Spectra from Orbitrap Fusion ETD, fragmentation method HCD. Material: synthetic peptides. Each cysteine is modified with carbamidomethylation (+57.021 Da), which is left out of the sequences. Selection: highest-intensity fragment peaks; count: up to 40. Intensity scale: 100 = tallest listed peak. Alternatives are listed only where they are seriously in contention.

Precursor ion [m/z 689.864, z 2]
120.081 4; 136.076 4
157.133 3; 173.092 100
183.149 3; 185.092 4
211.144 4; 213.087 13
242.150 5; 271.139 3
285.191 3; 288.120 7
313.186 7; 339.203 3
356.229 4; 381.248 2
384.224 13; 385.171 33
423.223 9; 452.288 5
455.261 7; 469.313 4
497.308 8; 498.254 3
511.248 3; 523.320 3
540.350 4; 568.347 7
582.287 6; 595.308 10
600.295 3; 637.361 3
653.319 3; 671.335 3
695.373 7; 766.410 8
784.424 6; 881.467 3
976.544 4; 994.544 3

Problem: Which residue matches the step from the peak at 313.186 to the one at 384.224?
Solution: For a gap of 71.038, the match is alanine (A), with residue mass 71.037.

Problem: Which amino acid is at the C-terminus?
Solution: Glycine, G.

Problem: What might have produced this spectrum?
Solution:
#1 ALGAALASEPLPDPG: firm, 99%

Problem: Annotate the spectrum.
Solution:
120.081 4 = ?; 136.076 4 = ?
157.133 3 = a2; 173.092 100 = y2
183.149 3 = int(PL-CO); 185.092 4 = int(PD-CO)
211.144 4 = int(PL); 213.087 13 = int(PD)
242.150 5 = b3; 271.139 3 = ?
285.191 3 = a4; 288.120 7 = y3
313.186 7 = b4; 339.203 3 = ?
356.229 4 = a5; 381.248 2 = ?
384.224 13 = b5; 385.171 33 = y4
423.223 9 = int(PLPD); 452.288 5 = ?
455.261 7 = ?; 469.313 4 = a6
497.308 8 = b6; 498.254 3 = y5
511.248 3 = ?; 523.320 3 = ?
540.350 4 = a7; 568.347 7 = b7
582.287 6 = ?; 595.308 10 = y6
600.295 3 = ?; 637.361 3 = b8-H2O
653.319 3 = ?; 671.335 3 = ?
695.373 7 = ?; 766.410 8 = b9-H2O
784.424 6 = b9; 881.467 3 = b10
976.544 4 = b11-H2O; 994.544 3 = b11

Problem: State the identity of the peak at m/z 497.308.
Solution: Peak m/z 497.308 -> b6: the first 6 residues (ALGAAL), charge 1+.

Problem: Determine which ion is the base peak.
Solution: The ion y2 gives the peak at m/z 173.092; it corresponds to the last 2 residues (PG), charge 1+.

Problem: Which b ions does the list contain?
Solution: b3, b4, b5, b6, b7, b9, b10 and b11.